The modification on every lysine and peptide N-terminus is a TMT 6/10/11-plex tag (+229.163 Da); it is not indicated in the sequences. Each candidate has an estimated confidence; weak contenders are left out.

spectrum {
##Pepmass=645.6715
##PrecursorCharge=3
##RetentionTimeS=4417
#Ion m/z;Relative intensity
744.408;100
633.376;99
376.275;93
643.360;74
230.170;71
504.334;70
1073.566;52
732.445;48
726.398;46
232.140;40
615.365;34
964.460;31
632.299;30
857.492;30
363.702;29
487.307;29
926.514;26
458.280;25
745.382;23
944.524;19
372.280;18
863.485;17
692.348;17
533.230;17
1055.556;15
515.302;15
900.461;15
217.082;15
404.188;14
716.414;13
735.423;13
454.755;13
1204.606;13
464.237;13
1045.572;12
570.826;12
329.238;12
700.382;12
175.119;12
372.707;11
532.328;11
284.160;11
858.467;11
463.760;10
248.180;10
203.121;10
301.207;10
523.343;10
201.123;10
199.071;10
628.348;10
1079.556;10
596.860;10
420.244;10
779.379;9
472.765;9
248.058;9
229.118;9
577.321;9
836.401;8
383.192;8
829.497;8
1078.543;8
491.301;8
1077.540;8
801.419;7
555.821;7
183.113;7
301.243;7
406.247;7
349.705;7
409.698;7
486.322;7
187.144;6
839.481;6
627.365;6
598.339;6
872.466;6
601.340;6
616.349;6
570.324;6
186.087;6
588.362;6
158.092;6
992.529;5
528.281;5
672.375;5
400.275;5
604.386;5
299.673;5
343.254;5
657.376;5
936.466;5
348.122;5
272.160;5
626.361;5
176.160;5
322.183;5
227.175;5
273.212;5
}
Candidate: SM[Oxidation]LDSGQLLIVEGDGR (prob. 90%)
Chemical formula: C78[13C]4H140N21[15N]O29S; Precursor error: -2.8 ppm; Explained intensity: 21%; Bonds covered: 13 of 15
Ion assignments: 230.17 = whole tag; 232.14 = y2; 964.46 = b7; 632.30 = y6; 745.38 = y7; 692.35 = b4; 533.23 = y5; 900.46 = b7-64; 404.19 = y4; 464.24 = b2; 175.12 = y1; 858.47 = y8; 628.35 = b4-64; 779.38 = b5; 577.32 = b3; 836.40 = b6; 1078.54 = b8 iso1; 1077.54 = b8; 158.09 = y1-17; 936.47 = a7

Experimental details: The specimen is from Drosophila melanogaster. Proteins were digested with trypsin. The measurements used Orbitrap Fusion as the mass spectrometer and HCD for fragmentation.